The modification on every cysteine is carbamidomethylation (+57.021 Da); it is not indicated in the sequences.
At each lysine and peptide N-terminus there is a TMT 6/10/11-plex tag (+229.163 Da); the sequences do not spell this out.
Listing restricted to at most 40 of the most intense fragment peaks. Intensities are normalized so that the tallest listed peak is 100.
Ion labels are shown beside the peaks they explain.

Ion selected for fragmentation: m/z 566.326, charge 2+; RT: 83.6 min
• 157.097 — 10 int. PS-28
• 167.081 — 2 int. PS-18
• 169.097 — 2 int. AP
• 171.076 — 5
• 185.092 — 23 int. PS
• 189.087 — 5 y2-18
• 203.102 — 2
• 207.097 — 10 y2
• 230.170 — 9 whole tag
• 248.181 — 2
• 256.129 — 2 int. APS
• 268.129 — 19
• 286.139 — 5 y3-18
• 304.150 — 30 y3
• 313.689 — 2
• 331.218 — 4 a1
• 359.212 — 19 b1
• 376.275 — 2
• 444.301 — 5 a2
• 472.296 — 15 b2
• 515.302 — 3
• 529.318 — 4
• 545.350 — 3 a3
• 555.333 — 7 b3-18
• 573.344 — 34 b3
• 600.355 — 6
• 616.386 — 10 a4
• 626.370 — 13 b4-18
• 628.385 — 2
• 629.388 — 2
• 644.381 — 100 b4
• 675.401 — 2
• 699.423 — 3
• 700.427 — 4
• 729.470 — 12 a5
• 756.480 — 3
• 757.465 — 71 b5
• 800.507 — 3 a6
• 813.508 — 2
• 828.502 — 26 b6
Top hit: EITALAPST
Conf.: 0.99
Other candidates: n/a
Chemical formula: C47[13C]4H87N10[15N]O17
Monoisotopic mass: 1130.6386 Da
Explained intensity: 87%
Cleavages seen: 7 of 8
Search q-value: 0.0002
Termini: one end was not made by the enzyme

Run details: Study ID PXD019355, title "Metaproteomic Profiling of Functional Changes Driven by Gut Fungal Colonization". Biological source: Mus musculus. Conditions of this sample: material: jejunal tissue. The protein sample was treated with trypsin for digestion. The measurements used Orbitrap Fusion Lumos as the mass spectrometer and HCD for fragmentation.